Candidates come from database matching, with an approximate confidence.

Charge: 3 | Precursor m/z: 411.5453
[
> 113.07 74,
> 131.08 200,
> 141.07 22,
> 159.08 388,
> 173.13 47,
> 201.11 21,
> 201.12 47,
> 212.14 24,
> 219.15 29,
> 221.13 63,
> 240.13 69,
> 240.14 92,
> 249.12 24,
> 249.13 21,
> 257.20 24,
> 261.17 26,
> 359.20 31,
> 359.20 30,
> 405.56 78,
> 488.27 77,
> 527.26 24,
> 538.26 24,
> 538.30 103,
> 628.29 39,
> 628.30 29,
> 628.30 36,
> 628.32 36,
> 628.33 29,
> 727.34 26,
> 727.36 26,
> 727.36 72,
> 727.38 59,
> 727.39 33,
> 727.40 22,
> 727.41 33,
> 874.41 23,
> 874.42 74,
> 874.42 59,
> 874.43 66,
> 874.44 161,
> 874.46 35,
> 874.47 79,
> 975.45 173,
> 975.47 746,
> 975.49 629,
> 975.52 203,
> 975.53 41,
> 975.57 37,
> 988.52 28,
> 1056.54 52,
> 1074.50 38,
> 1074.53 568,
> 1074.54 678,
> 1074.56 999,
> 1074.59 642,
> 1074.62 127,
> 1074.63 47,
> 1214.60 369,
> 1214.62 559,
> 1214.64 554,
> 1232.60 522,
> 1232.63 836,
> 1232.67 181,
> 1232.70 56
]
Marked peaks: y9+ at 1074.56, precursor+ at 1232.63, y8+ at 975.49, b2+ at 159.08, y2++ at 131.08, y7+ at 874.44, y6+ at 727.38, y5+ at 628.30, b4+ at 359.20, y4+ at 527.26, b2-H2O+ at 141.07
Candidate: GTVTFVTHENK - confident
Molecular formula: C54H85N15O18
Calculated mass: 1231.6197 Da
Precursor mass error: -4.6 ppm
Cleavages seen: 7 of 10
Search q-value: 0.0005
Precursor neutral mass: 1231.614 Da
Order not fixed by the main ion series: G1-T2, H8-E9, N10-K11

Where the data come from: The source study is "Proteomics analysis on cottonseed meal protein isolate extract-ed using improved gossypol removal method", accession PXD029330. The sample was sourced from Gossypium hirsutum. The sample: material: cottonseed meal protein isolate; treatment: gossypol removal (phosphoric acid in ethanol). The digestion used trypsin. The experiment used TripleTOF 6600 as its mass spectrometer.